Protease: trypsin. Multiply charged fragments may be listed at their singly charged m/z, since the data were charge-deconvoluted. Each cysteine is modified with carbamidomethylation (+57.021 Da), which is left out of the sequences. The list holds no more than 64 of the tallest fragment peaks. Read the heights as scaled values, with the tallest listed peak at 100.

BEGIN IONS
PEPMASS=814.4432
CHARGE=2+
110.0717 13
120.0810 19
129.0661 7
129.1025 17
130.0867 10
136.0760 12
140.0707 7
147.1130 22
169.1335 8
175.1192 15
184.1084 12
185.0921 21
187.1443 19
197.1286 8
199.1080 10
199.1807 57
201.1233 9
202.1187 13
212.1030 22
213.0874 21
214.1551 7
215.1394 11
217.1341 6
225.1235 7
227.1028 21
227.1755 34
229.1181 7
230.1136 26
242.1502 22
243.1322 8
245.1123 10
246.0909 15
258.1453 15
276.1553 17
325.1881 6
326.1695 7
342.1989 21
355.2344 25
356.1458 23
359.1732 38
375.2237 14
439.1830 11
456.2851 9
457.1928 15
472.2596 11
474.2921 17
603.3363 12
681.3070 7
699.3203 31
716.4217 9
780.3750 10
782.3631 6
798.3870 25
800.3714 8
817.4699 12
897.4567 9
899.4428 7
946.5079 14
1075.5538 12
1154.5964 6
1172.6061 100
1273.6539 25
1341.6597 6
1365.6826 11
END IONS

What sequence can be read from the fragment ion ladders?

Converting the precursor at m/z 814.4432 (2+) to neutral mass gives 1626.872 Da.

Take water plus a proton (19.018) as the start and read the y series from the C-terminus:
y1 147.1130: +128.0952 = K
y2 276.1553: +129.0423 = E
y3 375.2237: +99.0684 = V
y4 474.2921: +99.0684 = V
y5 603.3363: +129.0442 = E
y6 716.4217: +113.0854 = L/I
y7 817.4699: +101.0482 = T
y8 946.5079: +129.0380 = E
y9 1075.5538: +129.0459 = E
y10 1172.6061: +97.0523 = P
y11 1273.6539: +101.0478 = T
The last y ion falls 354.23 short of MH+, which corresponds to residues not identified by this step

b ladder, starting at 1.007 for a proton, read from the N-terminus:
b2 227.1755: +226.1682 = tentatively L/I + L/I
b3 355.2344: +128.0589 = Q
b4 456.2851: +101.0507 = T
b 1154.5964: +698.3113 = residues not identified by this step

These singly charged ions give only part of the sequence: (226.1682 Da)QTPEETLEVVEK. L is written for L/I.

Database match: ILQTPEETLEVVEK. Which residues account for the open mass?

226.1682: IL, 226.168 by calculation
Its calculated mass is 1626.872 Da, and the precursor gives 1626.872.

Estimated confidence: 99%
Ion assignments:
y1-H2O 129.1025
y1-NH3 130.0867
y1 147.1130
a2 199.1807
b2 227.1755
y2-H2O 258.1453
y2 276.1553
b3 355.2344
internal PEE 356.1458
y3 375.2237
b4 456.2851
internal TPEE 457.1928
y4 474.2921
y5 603.3363
internal PEETLE 699.3203
y6 716.4217
y7 817.4699
y8 946.5079
y9 1075.5538
b10 1154.5964
y10 1172.6061
y11 1273.6539